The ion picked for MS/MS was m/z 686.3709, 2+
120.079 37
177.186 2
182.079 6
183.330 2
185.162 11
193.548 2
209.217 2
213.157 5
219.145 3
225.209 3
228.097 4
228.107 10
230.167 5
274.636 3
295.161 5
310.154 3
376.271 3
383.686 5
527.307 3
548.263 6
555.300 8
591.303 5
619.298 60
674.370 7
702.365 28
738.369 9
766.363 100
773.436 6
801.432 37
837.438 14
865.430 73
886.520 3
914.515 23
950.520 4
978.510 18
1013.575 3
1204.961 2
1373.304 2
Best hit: [TMT6plex]-GM[Oxidation]GGAFVLVLY
Assignment confidence: 99%
PTMs: a TMT 6/10/11-plex tag on the N-terminus and oxidation on M2
Precursor error: -14.5 ppm
Share of listed intensity explained: 87%
Backbone bonds with an ion: 7 of 10
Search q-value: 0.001
Observed mass: 1370.727 Da
Residues the ladder does not order: G1-G4
Peak assignments:
120.079 37 imm F
177.186 2 ?
182.079 6 y1
183.330 2 ?
185.162 11 int. VL-28
193.548 2 ?
209.217 2 ?
213.157 5 int. VL
219.145 3 ?
225.209 3 ?
228.097 4 ?
228.107 10 ?
230.167 5 tag ion
274.636 3 ?
295.161 5 y2
310.154 3 ?
376.271 3 ?
383.686 5 ?
527.307 3 ?
548.263 6 b4
555.300 8 b5-64
591.303 5 a5
619.298 60 b5
674.370 7 ?
702.365 28 b6-64
738.369 9 a6
766.363 100 b6
773.436 6 ?
801.432 37 b7-64
837.438 14 a7
865.430 73 b7
886.520 3 ?
914.515 23 b8-64
950.520 4 a8
978.510 18 b8
1013.575 3 ?
1204.961 2 ?
1373.304 2 ?

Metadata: The sample material stems from Mus musculus. Proteins were cut into peptides with trypsin. Note that the data were acquired on Orbitrap Exploris 240 with HCD fragmentation.